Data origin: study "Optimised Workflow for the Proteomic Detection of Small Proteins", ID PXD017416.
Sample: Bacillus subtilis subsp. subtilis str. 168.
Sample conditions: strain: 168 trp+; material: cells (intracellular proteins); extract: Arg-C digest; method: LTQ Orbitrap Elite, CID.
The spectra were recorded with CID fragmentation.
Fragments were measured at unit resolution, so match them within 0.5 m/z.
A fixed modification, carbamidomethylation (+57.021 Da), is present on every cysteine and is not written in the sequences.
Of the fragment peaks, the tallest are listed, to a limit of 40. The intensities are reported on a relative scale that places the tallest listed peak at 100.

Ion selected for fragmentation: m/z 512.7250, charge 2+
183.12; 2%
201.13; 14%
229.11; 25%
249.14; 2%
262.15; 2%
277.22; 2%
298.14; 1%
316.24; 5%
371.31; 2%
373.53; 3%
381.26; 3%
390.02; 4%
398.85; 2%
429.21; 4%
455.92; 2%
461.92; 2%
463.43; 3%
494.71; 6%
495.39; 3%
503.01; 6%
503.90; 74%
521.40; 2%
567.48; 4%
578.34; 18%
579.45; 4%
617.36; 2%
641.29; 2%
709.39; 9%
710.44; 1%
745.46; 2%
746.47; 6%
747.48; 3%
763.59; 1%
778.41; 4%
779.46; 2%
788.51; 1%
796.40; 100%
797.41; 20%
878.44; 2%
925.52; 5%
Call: VESMGMQDK
P(correct): 0.99
PTMs: none
Elemental formula: C40H69N11O16S2
Error: -1.0 ppm
Matched intensity: 85%
Bond coverage: 7 of 8
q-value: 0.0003
Species: Bacillus subtilis
Precursor neutral mass: 1023.435 Da
Peaks accounted for: 201.13 (a(2)), 229.11 (b(2)), 262.15 (y(2)), 316.24 (b(3)), 398.85 (y(7)^2), 429.21 (b(4)-H2O), 463.43 (y(8)^2), 503.90 (p-H2O^2), 521.40 (y(4)), 578.34 (y(5)), 579.45 (y(5) M+1), 709.39 (y(6)), 710.44 (y(6) M+1), 746.47 (b(7)-NH3), 747.48 (b(7)-NH3 M+1), 778.41 (y(7)-H2O), 796.40 (y(7)), 797.41 (y(7) M+1), 878.44 (b(8)), 925.52 (y(8))